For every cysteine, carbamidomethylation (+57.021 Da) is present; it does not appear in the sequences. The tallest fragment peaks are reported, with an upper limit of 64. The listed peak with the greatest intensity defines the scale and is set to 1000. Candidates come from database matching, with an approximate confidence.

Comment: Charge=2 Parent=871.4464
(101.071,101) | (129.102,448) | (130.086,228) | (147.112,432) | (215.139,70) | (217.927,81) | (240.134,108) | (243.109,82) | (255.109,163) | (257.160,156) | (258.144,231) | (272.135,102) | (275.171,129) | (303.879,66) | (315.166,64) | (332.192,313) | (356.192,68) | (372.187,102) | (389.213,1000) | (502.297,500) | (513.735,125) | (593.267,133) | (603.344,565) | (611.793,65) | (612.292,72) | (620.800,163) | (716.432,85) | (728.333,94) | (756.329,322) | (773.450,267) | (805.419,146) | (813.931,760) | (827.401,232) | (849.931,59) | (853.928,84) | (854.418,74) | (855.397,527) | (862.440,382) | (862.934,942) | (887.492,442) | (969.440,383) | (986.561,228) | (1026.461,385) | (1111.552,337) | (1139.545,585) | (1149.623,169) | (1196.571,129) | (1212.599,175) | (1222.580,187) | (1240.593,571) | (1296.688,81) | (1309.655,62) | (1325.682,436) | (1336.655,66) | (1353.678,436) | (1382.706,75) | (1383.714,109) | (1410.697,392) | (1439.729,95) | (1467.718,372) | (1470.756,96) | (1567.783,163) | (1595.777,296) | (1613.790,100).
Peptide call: DRSSFYVNGLTLGGQK
Certainty: 99%
Other possibilities: nothing close
Modifications: none
Theoretical neutral mass: 1740.8795 Da
Matched intensity: 95%
Protein: Profilin-1 (PFN1, P07737)
Position in protein: 55-70
Taxon: Homo sapiens
Neutral mass: 1740.878 Da
Stretches of unproven order: none
Peak identities: 101.071 is imm Q | 129.102 is y1-H2O | 130.086 is y1-NH3 | 147.112 is y1 | 215.139 is int(LT) | 243.109 is int(GGQ) | 255.109 is b2-NH3 | 257.160 is y2-H2O | 258.144 is y2-NH3 | 272.135 is b2 | 275.171 is y2 | 315.166 is y3-NH3 | 332.192 is y3 | 356.192 is int(LGGQ) | 372.187 is y4-NH3 | 389.213 is y4 | 502.297 is y5 | 513.735 is b9^2+ | 593.267 is b5 | 603.344 is y6 | 611.793 is b11-H2O^2+ | 612.292 is b11-NH3^2+ | 620.800 is b11^2+ | 716.432 is y7 | 728.333 is a6 | 756.329 is b6 | 773.450 is y8 | 805.419 is y15-NH3^2+ | 813.931 is y15^2+ | 827.401 is a7 | 855.397 is b7 | 862.440 is parent-H2O^2+ | 862.934 is parent-NH3^2+ | 887.492 is y9 | 969.440 is b8 | 986.561 is y10 | 1026.461 is b9 | 1111.552 is a10 | 1139.545 is b10 | 1149.623 is y11 | 1212.599 is a11 | 1222.580 is b11-H2O | 1240.593 is b11 | 1296.688 is y12 | 1325.682 is a12 | 1336.655 is b12-NH3 | 1353.678 is b12 | 1382.706 is a13 | 1383.714 is y13 | 1410.697 is b13 | 1439.729 is a14 | 1467.718 is b14 | 1470.756 is y14 | 1567.783 is a15 | 1595.777 is b15

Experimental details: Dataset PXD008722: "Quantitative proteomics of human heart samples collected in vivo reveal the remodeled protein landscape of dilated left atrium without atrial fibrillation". Biological source: Homo sapiens. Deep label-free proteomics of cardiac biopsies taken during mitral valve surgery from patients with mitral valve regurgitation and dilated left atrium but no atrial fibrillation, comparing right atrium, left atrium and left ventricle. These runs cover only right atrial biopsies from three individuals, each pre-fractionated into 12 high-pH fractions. The sample: material: right atrium biopsy; clinical group: mitral valve regurgitation; fraction: 4. Proteolytic enzyme: trypsin. For these measurements the instrument was Q Exactive and fragmentation was done by HCD.